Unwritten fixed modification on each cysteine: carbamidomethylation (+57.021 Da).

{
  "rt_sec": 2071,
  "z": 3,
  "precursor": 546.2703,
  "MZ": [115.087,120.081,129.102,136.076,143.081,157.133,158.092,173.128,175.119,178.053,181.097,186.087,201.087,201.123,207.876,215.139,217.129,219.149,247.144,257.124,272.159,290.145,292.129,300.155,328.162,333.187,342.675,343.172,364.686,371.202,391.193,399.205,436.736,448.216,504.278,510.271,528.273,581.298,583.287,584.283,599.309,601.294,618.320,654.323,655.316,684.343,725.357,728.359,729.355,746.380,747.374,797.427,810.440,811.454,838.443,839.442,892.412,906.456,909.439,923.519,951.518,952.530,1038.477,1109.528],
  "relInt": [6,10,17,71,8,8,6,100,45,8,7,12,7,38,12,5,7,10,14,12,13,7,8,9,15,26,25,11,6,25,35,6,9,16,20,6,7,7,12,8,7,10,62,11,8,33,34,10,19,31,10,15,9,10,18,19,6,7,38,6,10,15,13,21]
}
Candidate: TVAAGQAEYQNLTDR, probability 99%
Mods: none
Chemical formula: C68H109N21O26
Monoisotopic mass: 1635.7853 Da
Mass error: +2.3 ppm
Intensity explained: 60%
Bonds covered: 11 of 14
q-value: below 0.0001
Source protein: Cell division initiation protein (RAM_09100, A0A9R0NTF3)
Residues: 117-131
What each peak is:
- a2, 173.128
- Y immonium, 136.076
- y5, 618.320
- y1, 175.119
- b2, 201.123
- y7, 909.439
- y3, 391.193
- y6, 746.380
- y9, 1109.528
- y4, 504.278
- y6-NH3, 729.355
- internal AAGQ, 328.162
- b3, 272.159
- y8, 1038.477
- internal GQ, 186.087
- internal AGQ, 257.124
- y5-NH3, 601.294
- b8, 728.359
- internal AA, 143.081
- internal YQ, 292.129
- internal AE, 201.087
- b6, 528.273
- y2, 290.145
- b7-H2O, 581.298
- b7, 599.309
- y1-NH3, 158.092
- internal AA-CO, 115.087
- b6-H2O, 510.271
- y6-H2O 2+, 364.686
- y7-NH3, 892.412
- internal LT, 215.139
Probably mixed in: RVDPDAAIIHVDGTR (3+), giving y3 333.187, b3 371.202, y4 448.216, b6 654.323, y6 684.343, b7 725.357, y7 797.427, b8 838.443, b9 951.518

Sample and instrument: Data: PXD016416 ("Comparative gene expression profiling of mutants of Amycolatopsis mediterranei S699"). The origin of the sample is Amycolatopsis mediterranei S699. Conditions of this sample: material: cells. Proteins were proteolysed with trypsin. The data come from Q Exactive.